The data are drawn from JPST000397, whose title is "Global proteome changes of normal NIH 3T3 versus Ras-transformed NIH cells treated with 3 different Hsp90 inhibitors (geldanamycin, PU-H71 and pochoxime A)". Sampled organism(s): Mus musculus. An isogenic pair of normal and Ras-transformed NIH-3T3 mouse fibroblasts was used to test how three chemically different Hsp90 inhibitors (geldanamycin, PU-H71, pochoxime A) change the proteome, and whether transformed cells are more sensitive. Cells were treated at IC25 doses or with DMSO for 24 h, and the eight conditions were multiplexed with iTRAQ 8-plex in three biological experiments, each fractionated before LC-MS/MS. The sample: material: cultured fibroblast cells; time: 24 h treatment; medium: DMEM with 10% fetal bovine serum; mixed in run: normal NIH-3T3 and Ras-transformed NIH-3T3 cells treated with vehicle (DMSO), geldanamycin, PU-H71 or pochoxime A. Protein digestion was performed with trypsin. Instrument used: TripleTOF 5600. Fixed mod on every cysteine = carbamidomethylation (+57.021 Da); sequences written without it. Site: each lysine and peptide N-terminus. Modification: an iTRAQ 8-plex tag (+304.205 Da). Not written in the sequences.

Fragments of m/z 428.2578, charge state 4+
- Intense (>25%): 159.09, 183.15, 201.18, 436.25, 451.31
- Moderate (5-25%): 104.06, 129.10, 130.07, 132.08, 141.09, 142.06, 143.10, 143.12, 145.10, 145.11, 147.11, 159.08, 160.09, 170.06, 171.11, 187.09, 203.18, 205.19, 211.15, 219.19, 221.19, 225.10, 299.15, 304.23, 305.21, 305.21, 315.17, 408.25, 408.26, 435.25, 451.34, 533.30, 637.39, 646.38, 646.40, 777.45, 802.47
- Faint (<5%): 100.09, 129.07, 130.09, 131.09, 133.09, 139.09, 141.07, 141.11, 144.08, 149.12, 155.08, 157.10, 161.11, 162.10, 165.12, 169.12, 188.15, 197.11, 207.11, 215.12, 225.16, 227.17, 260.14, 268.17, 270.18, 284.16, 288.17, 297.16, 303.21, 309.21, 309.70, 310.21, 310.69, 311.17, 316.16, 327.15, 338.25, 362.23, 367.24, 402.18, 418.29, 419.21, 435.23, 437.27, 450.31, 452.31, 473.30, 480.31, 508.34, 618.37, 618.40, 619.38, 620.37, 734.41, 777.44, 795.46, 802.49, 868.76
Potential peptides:
1) MPLVGLGTWK (prob. 50%)
2) MPIVGLGTWK (prob. 50%)
Leucine and isoleucine cannot be told apart here.
Ions assigned for the leading candidate: 159.09 is Imm-W | 305.21 is whole tag | 310.21 is internal-PLV | 310.69 is y2-NH3 2+ | 408.26 is a1 | 436.25 is b1 | 451.31 is y1 | 480.31 is internal-PLVGL | 533.30 is b2 | 618.40 is a3 | 620.37 is y2-NH3 | 637.39 is y2 | 646.40 is b3 | 777.45 is y4-H2O | 795.46 is y4 | 802.47 is b5